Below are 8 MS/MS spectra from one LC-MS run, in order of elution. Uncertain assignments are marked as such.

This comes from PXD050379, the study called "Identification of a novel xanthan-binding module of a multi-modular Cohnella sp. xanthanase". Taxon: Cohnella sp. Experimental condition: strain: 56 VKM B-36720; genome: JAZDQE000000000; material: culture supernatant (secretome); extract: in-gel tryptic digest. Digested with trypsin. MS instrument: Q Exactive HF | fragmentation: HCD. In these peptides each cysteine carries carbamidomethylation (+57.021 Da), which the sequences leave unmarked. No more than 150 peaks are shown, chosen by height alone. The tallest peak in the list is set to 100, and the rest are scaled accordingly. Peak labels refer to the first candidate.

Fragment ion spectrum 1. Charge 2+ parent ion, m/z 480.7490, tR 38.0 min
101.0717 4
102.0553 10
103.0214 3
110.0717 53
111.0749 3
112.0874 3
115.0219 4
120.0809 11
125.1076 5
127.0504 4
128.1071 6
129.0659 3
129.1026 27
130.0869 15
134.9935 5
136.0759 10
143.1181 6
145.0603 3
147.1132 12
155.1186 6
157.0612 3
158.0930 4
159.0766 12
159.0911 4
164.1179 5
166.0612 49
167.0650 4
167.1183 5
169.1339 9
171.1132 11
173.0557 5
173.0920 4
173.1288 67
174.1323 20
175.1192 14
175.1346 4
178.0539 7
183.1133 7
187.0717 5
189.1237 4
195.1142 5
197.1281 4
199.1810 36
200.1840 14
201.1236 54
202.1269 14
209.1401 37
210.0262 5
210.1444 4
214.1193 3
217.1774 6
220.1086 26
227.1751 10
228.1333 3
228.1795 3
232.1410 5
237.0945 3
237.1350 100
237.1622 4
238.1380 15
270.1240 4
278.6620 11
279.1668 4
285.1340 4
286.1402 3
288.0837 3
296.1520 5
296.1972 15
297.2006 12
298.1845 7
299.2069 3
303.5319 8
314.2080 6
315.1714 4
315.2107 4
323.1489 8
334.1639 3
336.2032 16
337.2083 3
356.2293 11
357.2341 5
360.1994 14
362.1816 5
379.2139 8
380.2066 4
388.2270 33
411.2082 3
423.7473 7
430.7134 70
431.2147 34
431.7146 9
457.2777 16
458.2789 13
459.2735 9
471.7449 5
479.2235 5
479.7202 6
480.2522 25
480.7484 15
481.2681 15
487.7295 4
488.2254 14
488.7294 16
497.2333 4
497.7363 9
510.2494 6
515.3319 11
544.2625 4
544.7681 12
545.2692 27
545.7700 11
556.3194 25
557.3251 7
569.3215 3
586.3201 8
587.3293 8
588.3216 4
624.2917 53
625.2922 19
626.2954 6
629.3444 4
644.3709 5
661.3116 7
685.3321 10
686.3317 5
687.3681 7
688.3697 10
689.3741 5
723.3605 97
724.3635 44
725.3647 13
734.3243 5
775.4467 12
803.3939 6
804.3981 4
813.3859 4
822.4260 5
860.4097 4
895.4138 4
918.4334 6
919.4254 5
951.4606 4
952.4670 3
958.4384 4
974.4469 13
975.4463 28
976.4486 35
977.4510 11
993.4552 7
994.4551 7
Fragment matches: {"175.1192": "y1 +R", "232.1410": "y2 +G", "510.2494": "y4 +MF", "624.2917": "y5 +N", "723.3605": "y6 +V", "362.1816": "y6++", "430.7134": "y7++ +H", "237.1350": "b2 +VH", "336.2032": "b3 +V", "158.0930": "y1-NH3", "209.1401": "a2", "110.0717": "H immonium", "112.0874": "R-NH3 immonium", "120.0809": "F immonium", "111.0749": "H immonium M+1", "210.1444": "a2 M+1", "238.1380": "b2 M+1", "337.2083": "b3 M+1", "431.2147": "y7++ M+1", "431.7146": "y7++ M+2", "625.2922": "y5 M+1", "626.2954": "y5 M+2", "724.3635": "y6 M+1", "725.3647": "y6 M+2"}
Putative peptide: VHVNMFGR as its M+1 isotope [99%]
Elemental formula: C42H66N14O10S
Matched intensity: 34%
Bond coverage: 6 of 7
Residues whose order the peaks leave open: M5-F6

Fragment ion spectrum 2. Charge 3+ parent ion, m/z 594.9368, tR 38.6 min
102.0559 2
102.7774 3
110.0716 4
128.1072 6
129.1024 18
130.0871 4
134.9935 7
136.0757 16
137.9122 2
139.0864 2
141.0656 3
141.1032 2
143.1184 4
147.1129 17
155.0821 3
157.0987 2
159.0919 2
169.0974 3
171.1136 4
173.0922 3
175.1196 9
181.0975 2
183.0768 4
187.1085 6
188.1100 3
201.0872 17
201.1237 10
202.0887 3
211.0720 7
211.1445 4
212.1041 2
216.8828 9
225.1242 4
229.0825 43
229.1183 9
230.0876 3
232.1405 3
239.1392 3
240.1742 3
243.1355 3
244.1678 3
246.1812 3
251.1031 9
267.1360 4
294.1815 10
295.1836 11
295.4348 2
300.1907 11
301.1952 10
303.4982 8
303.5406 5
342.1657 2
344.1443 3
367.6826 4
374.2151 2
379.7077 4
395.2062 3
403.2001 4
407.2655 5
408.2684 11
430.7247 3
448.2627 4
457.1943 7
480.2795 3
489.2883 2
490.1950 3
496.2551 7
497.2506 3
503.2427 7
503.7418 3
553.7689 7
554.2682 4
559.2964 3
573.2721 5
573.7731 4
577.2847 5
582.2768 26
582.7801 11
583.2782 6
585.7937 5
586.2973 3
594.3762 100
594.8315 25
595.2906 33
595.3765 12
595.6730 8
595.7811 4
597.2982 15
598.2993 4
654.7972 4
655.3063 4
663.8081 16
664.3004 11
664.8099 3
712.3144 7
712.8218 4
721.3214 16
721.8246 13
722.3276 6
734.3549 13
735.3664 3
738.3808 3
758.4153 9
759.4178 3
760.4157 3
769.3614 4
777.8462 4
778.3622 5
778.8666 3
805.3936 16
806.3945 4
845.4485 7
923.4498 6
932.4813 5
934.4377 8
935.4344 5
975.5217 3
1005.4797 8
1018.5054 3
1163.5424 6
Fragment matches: {"175.1196": "y1 +R", "232.1405": "y2 +G", "395.2062": "y3 +Y", "496.2551": "y4 +T", "597.2982": "y5 +T", "734.3549": "y6 +H", "367.6826": "y6++", "805.3936": "y7 +A", "403.2001": "y7++", "934.4377": "y8 +E", "1005.4797": "y9 +A", "503.2427": "y9++", "553.7689": "y10++ +T", "1163.5424": "y11 +G", "582.2768": "y11++", "663.8081": "y12++ +Y", "721.3214": "y13++ +D", "229.0825": "b2 +[Acetyl]-AD", "342.1657": "b3 +I", "457.1943": "b4 +D", "573.2721": "y11-H2O++", "654.7972": "y12-H2O++", "712.3144": "y13-H2O++", "769.3614": "y14-NH3++", "211.0720": "b2-H2O", "201.0872": "a2", "155.0821": "TA-H2O internal", "173.0922": "TA internal", "201.1237": "DI-CO internal", "229.1183": "DI internal", "344.1443": "DID internal", "102.0559": "E immonium", "110.0716": "H immonium", "136.0757": "Y immonium", "202.0887": "a2 M+1", "230.0876": "b2 M+1", "503.7418": "y9++ M+1", "554.2682": "y10++ M+1", "573.7731": "y11-H2O++ M+1", "582.7801": "y11++ M+1", "583.2782": "y11++ M+2", "598.2993": "y5 M+1", "712.8218": "y13-H2O++ M+1", "721.8246": "y13++ M+1", "722.3276": "y13++ M+2", "806.3945": "y7 M+1", "935.4344": "y8 M+1"}
Putative peptide: [Acetyl]-ADIDYGTAEAHTTYGR [85%] / other [15%]
Elemental formula: C76H111N21O29
Matched intensity: 43%
Bond coverage: 14 of 15
Residues whose order the peaks leave open: A1-D2

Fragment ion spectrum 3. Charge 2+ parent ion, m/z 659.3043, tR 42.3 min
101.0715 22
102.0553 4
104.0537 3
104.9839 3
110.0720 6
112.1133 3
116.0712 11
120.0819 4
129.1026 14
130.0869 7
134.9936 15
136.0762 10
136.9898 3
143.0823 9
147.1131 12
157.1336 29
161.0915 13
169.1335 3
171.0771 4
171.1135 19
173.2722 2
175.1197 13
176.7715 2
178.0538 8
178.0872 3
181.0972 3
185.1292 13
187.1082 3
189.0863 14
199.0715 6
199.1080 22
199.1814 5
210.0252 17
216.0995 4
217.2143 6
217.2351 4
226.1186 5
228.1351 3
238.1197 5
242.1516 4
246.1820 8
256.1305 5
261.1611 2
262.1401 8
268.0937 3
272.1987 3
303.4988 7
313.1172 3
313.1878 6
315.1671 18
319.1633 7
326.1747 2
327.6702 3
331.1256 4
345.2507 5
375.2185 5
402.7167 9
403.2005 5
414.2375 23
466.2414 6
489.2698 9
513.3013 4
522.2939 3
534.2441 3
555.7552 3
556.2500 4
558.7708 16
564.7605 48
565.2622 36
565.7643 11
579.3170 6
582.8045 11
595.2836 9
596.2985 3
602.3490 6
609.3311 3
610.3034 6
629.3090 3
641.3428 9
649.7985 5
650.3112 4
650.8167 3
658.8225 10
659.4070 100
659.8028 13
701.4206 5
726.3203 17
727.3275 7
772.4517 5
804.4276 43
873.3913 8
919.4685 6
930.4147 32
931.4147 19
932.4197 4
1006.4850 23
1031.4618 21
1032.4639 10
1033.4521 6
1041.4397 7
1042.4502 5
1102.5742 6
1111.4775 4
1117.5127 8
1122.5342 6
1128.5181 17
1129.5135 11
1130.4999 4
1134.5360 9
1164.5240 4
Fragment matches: {"175.1197": "y1 +R", "466.2414": "y3 +YQ", "595.2836": "y4 +E", "726.3203": "y5 +M", "873.3913": "y6 +F", "930.4147": "y7 +G", "1031.4618": "y8 +T", "1128.5181": "y9 +P", "564.7605": "y9++", "189.0863": "b2 +ST", "555.7552": "y9-H2O++", "556.2500": "y9-NH3++", "171.0771": "b2-H2O", "161.0915": "a2", "649.7985": "prec-H2O++", "238.1197": "PTG-H2O internal", "256.1305": "PTG internal", "403.2005": "PTGF internal", "101.0715": "Q immonium", "102.0553": "E immonium", "104.0537": "M immonium", "120.0819": "F immonium", "136.0762": "Y immonium", "565.2622": "y9++ M+1", "565.7643": "y9++ M+2", "727.3275": "y5 M+1", "931.4147": "y7 M+1", "932.4197": "y7 M+2", "1032.4639": "y8 M+1", "1129.5135": "y9 M+1"}
Putative peptide: STPTGFMEYQR as its M+1 isotope [99%]
Elemental formula: C57H85N15O19S
Matched intensity: 34%
Bond coverage: 8 of 10
Residues whose order the peaks leave open: S1-T2, Y9-Q10

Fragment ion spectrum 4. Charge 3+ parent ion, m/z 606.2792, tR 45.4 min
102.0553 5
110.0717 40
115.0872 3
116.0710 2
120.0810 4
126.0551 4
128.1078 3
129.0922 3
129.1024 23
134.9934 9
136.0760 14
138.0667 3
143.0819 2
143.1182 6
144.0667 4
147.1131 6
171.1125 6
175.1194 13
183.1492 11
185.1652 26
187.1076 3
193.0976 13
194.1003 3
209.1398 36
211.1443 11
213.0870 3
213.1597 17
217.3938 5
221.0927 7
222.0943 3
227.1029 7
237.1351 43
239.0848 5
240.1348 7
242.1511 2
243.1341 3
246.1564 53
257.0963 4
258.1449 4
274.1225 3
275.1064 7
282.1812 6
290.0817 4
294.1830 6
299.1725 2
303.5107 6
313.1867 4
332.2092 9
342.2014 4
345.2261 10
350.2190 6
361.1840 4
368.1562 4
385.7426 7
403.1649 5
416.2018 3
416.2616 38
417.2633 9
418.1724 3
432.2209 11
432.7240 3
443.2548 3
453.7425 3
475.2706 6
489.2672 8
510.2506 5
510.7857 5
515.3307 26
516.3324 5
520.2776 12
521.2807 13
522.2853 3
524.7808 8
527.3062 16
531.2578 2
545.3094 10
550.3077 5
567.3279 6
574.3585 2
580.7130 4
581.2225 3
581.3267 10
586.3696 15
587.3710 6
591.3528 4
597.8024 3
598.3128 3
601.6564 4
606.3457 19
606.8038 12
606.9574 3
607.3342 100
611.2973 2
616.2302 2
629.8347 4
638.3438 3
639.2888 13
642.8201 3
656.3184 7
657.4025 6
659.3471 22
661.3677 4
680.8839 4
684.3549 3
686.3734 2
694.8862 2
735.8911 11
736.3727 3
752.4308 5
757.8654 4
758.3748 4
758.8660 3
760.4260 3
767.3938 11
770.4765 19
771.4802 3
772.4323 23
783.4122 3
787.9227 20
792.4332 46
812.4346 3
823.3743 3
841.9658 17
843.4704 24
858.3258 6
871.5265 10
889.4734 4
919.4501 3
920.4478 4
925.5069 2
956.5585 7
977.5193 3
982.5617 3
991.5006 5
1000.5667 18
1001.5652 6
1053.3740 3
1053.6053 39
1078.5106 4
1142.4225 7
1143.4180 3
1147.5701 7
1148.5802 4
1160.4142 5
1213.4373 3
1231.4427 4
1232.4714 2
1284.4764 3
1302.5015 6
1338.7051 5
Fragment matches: {"175.1194": "y1 +R", "345.2261": "y3 +AV", "416.2616": "y4 +A", "515.3307": "y5 +V", "586.3696": "y6 +A", "657.4025": "y7 +A", "510.2506": "y14+++", "1160.4142": "b9", "580.7130": "b9++", "1231.4427": "b10 +A", "616.2302": "b10++", "1302.5015": "b11 +A", "1142.4225": "b9-H2O", "1213.4373": "b10-H2O", "1284.4764": "b11-H2O", "102.0553": "E immonium", "110.0717": "H immonium", "136.0760": "Y immonium", "417.2633": "y4 M+1", "516.3324": "y5 M+1", "587.3710": "y6 M+1", "1143.4180": "b9-H2O M+1"}
Putative peptide: [Formyl]-EMTEHPDYEAAVAAVR [30%] / other [70%]

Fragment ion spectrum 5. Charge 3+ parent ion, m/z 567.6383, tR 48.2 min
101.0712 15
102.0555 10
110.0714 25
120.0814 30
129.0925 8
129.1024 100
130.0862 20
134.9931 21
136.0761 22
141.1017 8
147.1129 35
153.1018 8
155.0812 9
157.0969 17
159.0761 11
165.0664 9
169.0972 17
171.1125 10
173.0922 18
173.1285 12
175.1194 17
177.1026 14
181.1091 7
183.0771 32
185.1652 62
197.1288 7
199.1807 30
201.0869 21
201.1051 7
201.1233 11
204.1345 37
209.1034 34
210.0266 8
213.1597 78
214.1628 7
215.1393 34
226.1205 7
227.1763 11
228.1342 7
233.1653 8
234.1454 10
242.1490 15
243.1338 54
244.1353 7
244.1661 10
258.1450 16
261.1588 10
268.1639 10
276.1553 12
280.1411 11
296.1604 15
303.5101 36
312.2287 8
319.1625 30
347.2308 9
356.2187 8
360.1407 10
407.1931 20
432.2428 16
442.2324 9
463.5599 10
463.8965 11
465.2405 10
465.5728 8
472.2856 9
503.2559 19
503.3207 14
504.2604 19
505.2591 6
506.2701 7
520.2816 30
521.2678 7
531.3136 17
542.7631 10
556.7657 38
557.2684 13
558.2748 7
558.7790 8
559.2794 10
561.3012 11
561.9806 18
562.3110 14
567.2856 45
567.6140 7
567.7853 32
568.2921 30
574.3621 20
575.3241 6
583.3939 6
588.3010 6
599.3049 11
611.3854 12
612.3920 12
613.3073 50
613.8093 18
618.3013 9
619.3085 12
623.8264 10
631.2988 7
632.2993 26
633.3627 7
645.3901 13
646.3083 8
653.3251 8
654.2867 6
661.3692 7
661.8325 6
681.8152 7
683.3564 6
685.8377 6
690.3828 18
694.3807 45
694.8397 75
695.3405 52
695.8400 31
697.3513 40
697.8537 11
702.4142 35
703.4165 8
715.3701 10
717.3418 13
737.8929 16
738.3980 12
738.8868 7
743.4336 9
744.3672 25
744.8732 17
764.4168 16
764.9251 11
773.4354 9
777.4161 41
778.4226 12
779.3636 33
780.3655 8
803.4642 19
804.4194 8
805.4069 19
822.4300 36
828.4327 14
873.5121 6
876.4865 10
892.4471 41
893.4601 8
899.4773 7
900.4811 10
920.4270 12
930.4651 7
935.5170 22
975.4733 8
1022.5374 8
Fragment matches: {"147.1129": "y1 +K", "204.1345": "y2 +G", "319.1625": "y3 +D", "561.3012": "y5 +NK", "646.3083": "y11++", "694.8397": "y12++ +P", "463.5599": "y12+++", "213.1597": "b2 +VL", "312.2287": "b3 +V", "129.1024": "y1-H2O", "130.0862": "y1-NH3", "685.8377": "y12-H2O++", "185.1652": "a2", "102.0555": "E immonium", "214.1628": "b2 M+1", "463.8965": "y12+++ M+1", "695.3405": "y12++ M+1", "695.8400": "y12++ M+2"}
Putative peptide: VLVPMEEELVNKDGK as its M+1 isotope [70%] / VLVPMEEEIVNKDGK as its M+1 isotope [30%]
I/L variants: identical fragment masses.

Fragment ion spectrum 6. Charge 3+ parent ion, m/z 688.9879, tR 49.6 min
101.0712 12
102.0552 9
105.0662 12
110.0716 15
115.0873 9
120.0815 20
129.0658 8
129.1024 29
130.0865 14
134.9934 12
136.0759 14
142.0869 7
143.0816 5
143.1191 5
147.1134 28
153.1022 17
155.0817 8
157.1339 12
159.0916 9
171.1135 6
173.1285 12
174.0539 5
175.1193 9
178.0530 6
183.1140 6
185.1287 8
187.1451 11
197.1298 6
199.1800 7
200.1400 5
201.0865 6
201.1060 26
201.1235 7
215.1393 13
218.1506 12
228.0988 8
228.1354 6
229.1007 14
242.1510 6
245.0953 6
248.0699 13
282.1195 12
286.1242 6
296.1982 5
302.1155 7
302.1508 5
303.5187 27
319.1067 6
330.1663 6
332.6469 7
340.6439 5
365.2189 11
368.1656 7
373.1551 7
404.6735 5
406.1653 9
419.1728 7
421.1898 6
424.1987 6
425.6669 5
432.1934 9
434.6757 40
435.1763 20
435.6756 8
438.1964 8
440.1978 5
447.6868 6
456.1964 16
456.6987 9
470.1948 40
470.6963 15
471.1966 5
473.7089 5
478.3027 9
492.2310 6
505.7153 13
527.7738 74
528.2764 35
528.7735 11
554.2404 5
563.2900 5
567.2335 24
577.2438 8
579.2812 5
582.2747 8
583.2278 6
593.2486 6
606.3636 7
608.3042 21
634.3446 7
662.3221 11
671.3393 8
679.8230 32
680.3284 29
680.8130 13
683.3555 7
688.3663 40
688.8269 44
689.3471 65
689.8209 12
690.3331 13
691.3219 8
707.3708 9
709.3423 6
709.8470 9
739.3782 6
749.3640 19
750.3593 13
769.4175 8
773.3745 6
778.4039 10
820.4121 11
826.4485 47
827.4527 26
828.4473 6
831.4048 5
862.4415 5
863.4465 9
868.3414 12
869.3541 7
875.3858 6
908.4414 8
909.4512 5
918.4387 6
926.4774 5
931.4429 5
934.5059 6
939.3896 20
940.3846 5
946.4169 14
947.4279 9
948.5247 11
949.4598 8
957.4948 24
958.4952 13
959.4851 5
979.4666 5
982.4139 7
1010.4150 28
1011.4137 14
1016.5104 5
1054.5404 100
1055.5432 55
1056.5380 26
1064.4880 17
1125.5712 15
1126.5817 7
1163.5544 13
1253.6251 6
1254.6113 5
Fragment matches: {"147.1134": "y1 +K", "218.1506": "y2 +A", "365.2189": "y3 +F", "183.1140": "y3++", "478.3027": "y4 +L", "606.3636": "y5 +Q", "769.4175": "y6 +Y", "826.4485": "y7 +G", "957.4948": "y8 +M", "1054.5404": "y9 +P", "527.7738": "y9++", "1125.5712": "y10 +A", "563.2900": "y10++", "1253.6251": "y12 +GA", "749.3640": "y14++ +PM[Oxidation]", "282.1195": "b3 +SGH", "567.2335": "b6 +PGM", "332.6469": "b7++ +P", "406.1653": "b8++ +M[Oxidation]", "868.3414": "b9 +G", "434.6757": "b9++", "939.3896": "b10 +A", "470.1948": "b10++", "1010.4150": "b11 +A", "505.7153": "b11++", "554.2404": "b12++ +P", "129.1024": "y1-H2O", "130.0865": "y1-NH3", "200.1400": "y2-H2O", "201.1235": "y2-NH3", "425.6669": "b9-H2O++", "875.3858": "b10-CH4SO", "946.4169": "b11-CH4SO", "115.0873": "AA-CO internal", "129.0658": "GA internal", "143.0816": "AA internal", "155.0817": "PG internal", "201.1060": "MP-CO internal", "229.1007": "MP internal", "242.1510": "QL internal", "245.0953": "PM[Oxidation] internal", "286.1242": "PGM internal", "302.1155": "PM[Oxidation]G internal", "373.1551": "PM[Oxidation]GA internal", "577.2438": "PMGYQ internal", "690.3331": "PMGYQL internal", "101.0712": "Q immonium", "110.0716": "H immonium", "120.0815": "F immonium", "136.0759": "Y immonium", "435.1763": "b9++ M+1", "435.6756": "b9++ M+2", "470.6963": "b10++ M+1", "471.1966": "b10++ M+2", "528.2764": "y9++ M+1", "528.7735": "y9++ M+2", "827.4527": "y7 M+1", "940.3846": "b10 M+1", "947.4279": "b11-CH4SO M+1", "958.4952": "y8 M+1", "1011.4137": "b11 M+1", "1055.5432": "y9 M+1", "1056.5380": "y9 M+2", "1126.5817": "y10 M+1"}
Putative peptide: SGHPGMPM[Oxidation]GAAPMGYQLFAK as its M+1 isotope [98%]
Elemental formula: C91H138N24O25S3
Matched intensity: 55%
Bond coverage: 15 of 19
Residues whose order the peaks leave open: S1-H3, P4-M6

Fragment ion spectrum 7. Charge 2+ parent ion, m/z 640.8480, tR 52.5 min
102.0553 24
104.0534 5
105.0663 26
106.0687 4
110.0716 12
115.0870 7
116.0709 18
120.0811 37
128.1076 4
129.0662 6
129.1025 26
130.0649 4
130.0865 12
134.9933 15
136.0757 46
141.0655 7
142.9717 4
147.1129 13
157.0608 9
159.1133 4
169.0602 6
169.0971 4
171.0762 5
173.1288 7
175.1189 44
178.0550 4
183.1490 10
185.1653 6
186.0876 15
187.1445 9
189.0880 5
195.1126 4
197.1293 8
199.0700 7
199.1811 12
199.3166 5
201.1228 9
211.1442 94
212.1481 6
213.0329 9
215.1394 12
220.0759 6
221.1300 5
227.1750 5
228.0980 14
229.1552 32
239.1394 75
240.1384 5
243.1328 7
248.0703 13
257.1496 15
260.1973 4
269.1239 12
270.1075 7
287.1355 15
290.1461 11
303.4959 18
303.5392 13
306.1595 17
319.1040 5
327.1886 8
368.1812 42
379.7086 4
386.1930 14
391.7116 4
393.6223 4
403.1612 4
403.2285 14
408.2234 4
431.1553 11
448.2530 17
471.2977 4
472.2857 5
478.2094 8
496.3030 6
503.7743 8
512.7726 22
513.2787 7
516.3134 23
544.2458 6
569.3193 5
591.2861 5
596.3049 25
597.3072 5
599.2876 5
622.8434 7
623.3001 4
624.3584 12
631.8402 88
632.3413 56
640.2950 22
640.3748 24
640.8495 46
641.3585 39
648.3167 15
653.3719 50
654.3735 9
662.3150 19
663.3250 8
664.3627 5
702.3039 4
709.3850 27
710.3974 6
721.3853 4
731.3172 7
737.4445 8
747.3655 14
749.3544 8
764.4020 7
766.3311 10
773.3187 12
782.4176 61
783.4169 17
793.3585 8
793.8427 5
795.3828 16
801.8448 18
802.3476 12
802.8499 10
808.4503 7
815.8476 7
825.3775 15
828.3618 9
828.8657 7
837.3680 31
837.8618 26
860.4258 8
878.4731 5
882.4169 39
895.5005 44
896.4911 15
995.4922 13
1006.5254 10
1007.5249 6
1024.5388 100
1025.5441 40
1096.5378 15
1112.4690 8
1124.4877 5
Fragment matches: {"175.1189": "y1 +R", "290.1461": "y2 +D", "403.2285": "y3 +L", "516.3134": "y4 +L", "653.3719": "y5 +H", "327.1886": "y5++", "782.4176": "y6 +E", "391.7116": "y6++", "895.5005": "y7 +I", "448.2530": "y7++", "1024.5388": "y8 +E", "512.7726": "y8++", "569.3193": "y9++ +L", "257.1496": "b2 +[Acetyl]-TL", "386.1930": "b3 +E", "878.4731": "b7", "764.4020": "y6-H2O", "1006.5254": "y8-H2O", "503.7743": "y8-H2O++", "239.1394": "b2-H2O", "368.1812": "b3-H2O", "747.3655": "b6-H2O", "116.0709": "a1", "229.1552": "a2", "631.8402": "prec-H2O++", "640.8495": "prec++", "199.1811": "LL-CO internal", "215.1394": "LE-CO internal", "227.1750": "LL internal", "243.1328": "LE internal", "102.0553": "E immonium", "110.0716": "H immonium", "513.2787": "y8++ M+1", "632.3413": "prec-H2O++ M+1", "654.3735": "y5 M+1", "783.4169": "y6 M+1", "1007.5249": "y8-H2O M+1", "1025.5441": "y8 M+1"}
Putative peptide: [Acetyl]-TLEIEHLLDR [85%] / other [15%]
Elemental formula: C56H93N15O19
Matched intensity: 45%
Bond coverage: 9 of 9
Residues whose order the peaks leave open: none

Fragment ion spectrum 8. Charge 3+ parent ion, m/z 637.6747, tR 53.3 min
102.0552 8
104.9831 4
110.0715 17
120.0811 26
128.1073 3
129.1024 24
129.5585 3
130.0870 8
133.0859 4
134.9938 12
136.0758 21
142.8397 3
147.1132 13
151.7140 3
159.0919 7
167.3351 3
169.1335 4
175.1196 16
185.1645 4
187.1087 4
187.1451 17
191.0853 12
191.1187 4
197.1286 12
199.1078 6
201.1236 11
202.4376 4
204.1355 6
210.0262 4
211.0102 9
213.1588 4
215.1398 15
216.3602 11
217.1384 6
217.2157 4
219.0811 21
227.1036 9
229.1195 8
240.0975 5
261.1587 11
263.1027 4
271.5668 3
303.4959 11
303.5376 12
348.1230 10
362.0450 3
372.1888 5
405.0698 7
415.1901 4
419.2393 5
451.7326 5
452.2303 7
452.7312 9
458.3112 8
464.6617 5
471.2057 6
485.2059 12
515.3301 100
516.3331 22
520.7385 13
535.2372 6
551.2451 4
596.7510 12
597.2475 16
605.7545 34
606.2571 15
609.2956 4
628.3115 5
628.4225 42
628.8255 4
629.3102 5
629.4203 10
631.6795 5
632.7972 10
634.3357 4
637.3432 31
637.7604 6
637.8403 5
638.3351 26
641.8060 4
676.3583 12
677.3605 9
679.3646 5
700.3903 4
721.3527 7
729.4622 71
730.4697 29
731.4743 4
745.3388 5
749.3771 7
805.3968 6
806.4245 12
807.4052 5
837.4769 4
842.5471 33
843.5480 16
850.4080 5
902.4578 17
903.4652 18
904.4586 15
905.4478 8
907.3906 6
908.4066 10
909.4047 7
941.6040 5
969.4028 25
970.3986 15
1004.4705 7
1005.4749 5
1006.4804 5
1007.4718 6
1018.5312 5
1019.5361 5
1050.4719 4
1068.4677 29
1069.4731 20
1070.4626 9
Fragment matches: {"175.1196": "y1 +R", "458.3112": "y4 +AVI", "515.3301": "y5 +G", "628.4225": "y6 +L", "729.4622": "y7 +T", "842.5471": "y8 +I", "941.6040": "y9 +V", "219.0811": "b2 +M[Oxidation]A", "348.1230": "b3 +E", "969.4028": "b9", "485.2059": "b9++", "1068.4677": "b10 +V", "641.8060": "b12++ +IT", "837.4769": "y16-H2O++", "1004.4705": "b10-CH4SO", "1050.4719": "b10-H2O", "632.7972": "b12-H2O++", "191.0853": "a2", "637.3432": "prec+++", "102.0552": "E immonium", "136.0758": "Y immonium", "516.3331": "y5 M+1", "629.4203": "y6 M+1", "730.4697": "y7 M+1", "731.4743": "y7 M+2", "843.5480": "y8 M+1", "970.3986": "b9 M+1", "1005.4749": "b10-CH4SO M+1", "1006.4804": "b10-CH4SO M+2", "1069.4731": "b10 M+1"}
Putative peptide: M[Oxidation]AESGKYDAVITLGAVIR as its M+1 isotope [99%]
Elemental formula: C83H140N22O27S
Matched intensity: 46%
Bond coverage: 9 of 17
Residues whose order the peaks leave open: M1-A2, S4-A9, A15-I17